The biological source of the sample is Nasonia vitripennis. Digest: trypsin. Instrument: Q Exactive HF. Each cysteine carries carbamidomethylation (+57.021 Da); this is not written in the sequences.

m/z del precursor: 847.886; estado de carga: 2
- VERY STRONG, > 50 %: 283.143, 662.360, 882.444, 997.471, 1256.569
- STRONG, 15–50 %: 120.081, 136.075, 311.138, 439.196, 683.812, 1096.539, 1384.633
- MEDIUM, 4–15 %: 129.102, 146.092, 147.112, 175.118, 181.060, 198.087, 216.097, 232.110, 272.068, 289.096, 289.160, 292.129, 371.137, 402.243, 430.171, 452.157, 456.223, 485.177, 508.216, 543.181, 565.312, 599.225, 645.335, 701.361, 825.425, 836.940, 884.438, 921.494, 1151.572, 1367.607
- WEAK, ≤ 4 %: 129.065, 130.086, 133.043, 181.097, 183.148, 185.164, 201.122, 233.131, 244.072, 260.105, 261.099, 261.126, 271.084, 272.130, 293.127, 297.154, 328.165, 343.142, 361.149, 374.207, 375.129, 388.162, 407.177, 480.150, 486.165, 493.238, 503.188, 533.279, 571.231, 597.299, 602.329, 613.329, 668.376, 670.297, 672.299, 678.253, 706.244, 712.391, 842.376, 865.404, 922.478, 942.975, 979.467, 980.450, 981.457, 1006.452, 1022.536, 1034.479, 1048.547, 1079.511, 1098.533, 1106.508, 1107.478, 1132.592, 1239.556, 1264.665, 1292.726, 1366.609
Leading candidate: FYQCVDGYPYLNR
Confidence: high
Modifications: only the fixed ones; Molecular formula: C78H107N19O22S; Explained intensity: 76%; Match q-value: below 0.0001; Protein: Chitin-binding type-2 domain-containing protein (100123586, A0A7M7G9E5); Location: 59-71; Observed mass: 1693.757 Da
Assigned peaks: 662.36 is y5 | 997.47 is y8 | 882.44 is y7 | 1256.57 is y10 | 283.14 is a2 | 1096.54 is y9 | 136.08 is immonium Y | 120.08 is immonium F | 683.81 is y11-H2O 2+ | 311.14 is b2 | 439.20 is b3 | 1384.63 is y11 | 175.12 is y1 | 1367.61 is y11-NH3 | 289.16 is y2 | 825.43 is y6 | 292.13 is internal YQ | 289.10 is internal QC | 645.34 is y5-NH3 | 402.24 is y3 | 599.23 is b4 | 565.31 is y4 | 452.16 is internal YQC | 232.11 is internal CV-CO | 388.16 is internal QCV | 374.21 is internal PYL | 1079.51 is y9-NH3 | 293.13 is b2-H2O | 260.11 is internal CV | 981.46 is y8-NH3 isotope | 571.23 is a4 | 980.45 is y8-NH3 | 375.13 is internal CVD | 1366.61 is y11-H2O | 133.04 is immonium C(cam) | 261.10 is internal QC-CO | 979.47 is y8-H2O | 503.19 is internal QCVD